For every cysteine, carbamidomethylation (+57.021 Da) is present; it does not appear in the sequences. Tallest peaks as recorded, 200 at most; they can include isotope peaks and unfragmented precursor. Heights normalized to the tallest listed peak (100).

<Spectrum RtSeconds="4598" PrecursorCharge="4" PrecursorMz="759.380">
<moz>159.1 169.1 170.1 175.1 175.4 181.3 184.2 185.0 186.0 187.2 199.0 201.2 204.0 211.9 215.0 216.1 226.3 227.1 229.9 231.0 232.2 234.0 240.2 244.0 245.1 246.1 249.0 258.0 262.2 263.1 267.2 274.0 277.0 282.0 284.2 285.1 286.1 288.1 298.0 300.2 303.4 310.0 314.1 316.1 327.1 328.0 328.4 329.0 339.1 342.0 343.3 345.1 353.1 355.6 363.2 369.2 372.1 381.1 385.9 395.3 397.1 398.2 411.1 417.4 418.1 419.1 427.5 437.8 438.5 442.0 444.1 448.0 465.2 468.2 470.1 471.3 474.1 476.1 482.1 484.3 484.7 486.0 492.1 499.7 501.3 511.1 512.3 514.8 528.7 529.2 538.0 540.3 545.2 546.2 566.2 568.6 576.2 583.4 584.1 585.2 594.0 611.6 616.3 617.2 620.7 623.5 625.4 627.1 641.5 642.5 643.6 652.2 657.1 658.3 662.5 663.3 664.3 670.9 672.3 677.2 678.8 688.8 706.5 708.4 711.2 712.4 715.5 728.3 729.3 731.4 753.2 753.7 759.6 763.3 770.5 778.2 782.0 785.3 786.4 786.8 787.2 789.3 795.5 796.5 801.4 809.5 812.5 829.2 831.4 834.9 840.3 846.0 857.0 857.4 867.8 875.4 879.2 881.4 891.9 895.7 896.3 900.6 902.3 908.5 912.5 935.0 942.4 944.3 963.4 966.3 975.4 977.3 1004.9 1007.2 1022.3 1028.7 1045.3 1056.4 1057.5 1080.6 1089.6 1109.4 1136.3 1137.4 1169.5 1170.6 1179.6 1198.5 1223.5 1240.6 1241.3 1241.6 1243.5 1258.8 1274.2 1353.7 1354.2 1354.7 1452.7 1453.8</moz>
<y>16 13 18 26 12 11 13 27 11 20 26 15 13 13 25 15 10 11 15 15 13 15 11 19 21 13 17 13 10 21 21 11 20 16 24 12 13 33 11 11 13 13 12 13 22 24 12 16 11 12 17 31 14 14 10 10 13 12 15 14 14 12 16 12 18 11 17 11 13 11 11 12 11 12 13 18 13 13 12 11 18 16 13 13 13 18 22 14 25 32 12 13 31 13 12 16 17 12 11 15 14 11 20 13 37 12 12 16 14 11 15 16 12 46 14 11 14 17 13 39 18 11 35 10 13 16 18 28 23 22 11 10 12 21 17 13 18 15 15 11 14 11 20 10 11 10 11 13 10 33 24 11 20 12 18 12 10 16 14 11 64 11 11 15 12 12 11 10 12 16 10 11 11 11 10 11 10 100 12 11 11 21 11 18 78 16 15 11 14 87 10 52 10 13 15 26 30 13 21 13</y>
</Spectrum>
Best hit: ELKDQNFFESQESVIALCTHLQELR
Estimated probability: 99%
Could also be: none in contention
Mods: only the fixed ones; Chemical formula: C132H208N36O44S; Calculated mass: 3033.4866 Da
Peak annotations: 175.1 (y1), 215.0 (a2), 288.1 (y2), 353.1 (b3-H2O), 468.2 (b4-H2O), 529.2 (y8 2+), 545.2 (y4), 546.2 (y4 isotope), 620.7 (y10 2+), 658.3 (y5), 677.2 (y11 2+), 711.2 (b6-NH3), 728.3 (b6), 770.5 (y13 2+), 834.9 (y14 2+), 857.4 (b7-H2O), 875.4 (b7), 896.3 (y7), 942.4 (y16 2+), 1007.2 (y17 2+), 1022.3 (b8), 1056.4 (y8), 1057.5 (y8 isotope), 1080.6 (y18 2+), 1169.5 (y9), 1170.6 (y9 isotope), 1240.6 (y10), 1353.7 (y11), 1452.7 (y12), 1453.8 (y12 isotope)

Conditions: The protease here was trypsin. Which fragmentation method? HCD. Fragment m/z values are accurate only to about 0.5.